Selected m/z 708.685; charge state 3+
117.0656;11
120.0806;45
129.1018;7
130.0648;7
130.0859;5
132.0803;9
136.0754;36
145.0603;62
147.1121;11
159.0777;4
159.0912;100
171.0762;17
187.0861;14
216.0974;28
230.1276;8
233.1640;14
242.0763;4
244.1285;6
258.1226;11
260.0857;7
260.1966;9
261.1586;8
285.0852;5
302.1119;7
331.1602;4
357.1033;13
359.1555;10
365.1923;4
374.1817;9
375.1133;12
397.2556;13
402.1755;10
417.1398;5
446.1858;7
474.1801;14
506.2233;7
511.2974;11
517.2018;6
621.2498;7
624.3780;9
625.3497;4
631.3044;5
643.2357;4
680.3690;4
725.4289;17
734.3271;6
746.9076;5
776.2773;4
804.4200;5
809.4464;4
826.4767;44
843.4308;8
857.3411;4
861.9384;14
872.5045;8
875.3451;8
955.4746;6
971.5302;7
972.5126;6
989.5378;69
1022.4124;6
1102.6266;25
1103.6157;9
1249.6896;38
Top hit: SGAWDDSGVFIYTTLNHIK
Conf.: 0.99
Modifications: none | Formula: C97H142N24O30 | Calculated monoisotopic mass: 2123.0324 Da | Share of listed intensity explained: 82% | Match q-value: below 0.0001 | Measured neutral mass: 2123.033 Da
Marked peaks:
- a(2), 117.0656
- immonium F, 120.0806
- y(1)-18, 129.1018
- y(1)-17, 130.0859
- immonium Y, 136.0754
- b(2), 145.0603
- y(1), 147.1121
- immonium W, 159.0912
- b(3), 216.0974
- AW-28 internal, 230.1276
- FI-28 internal, 233.1640
- DSG-18 internal, 242.0763
- SGV internal, 244.1285
- AW internal, 258.1226
- DSG internal, 260.0857
- y(2), 260.1966
- FI internal, 261.1586
- WD internal, 302.1119
- DSGV internal, 359.1555
- LNH internal, 365.1923
- a(4), 374.1817
- DDSG internal, 375.1133
- y(3), 397.2556
- b(4), 402.1755
- WDD internal, 417.1398
- y(4), 511.2974
- b(5), 517.2018
- y(5), 624.3780
- y(10)^2+, 625.3497
- y(6), 725.4289
- y(13)^2+, 746.9076
- b(8), 776.2773
- y(14)^2+, 804.4200
- y(7)-17, 809.4464
- y(7), 826.4767
- b(9)-18, 857.3411
- y(15)^2+, 861.9384
- b(9), 875.3451
- y(8)-18, 971.5302
- y(8)-17, 972.5126
- y(8), 989.5378
- b(10), 1022.4124
- y(9), 1102.6266
- y(10), 1249.6896

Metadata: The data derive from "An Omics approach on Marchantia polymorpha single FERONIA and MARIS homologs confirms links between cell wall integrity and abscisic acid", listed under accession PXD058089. This one is from Marchantia polymorpha. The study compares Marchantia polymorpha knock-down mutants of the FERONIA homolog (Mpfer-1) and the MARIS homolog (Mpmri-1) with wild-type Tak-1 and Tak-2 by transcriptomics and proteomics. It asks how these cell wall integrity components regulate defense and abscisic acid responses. Conditions of this sample: run type: fraction series; material: thallus with rhizoids; pooled conditions: Tak-1, Tak-2, Mpfer-1, Mpmri-1; extract: strong cation exchange fractionation; fraction: SCX fraction 8. Proteolysis: trypsin. Instrument: Q Exactive Plus (fragmentation by HCD).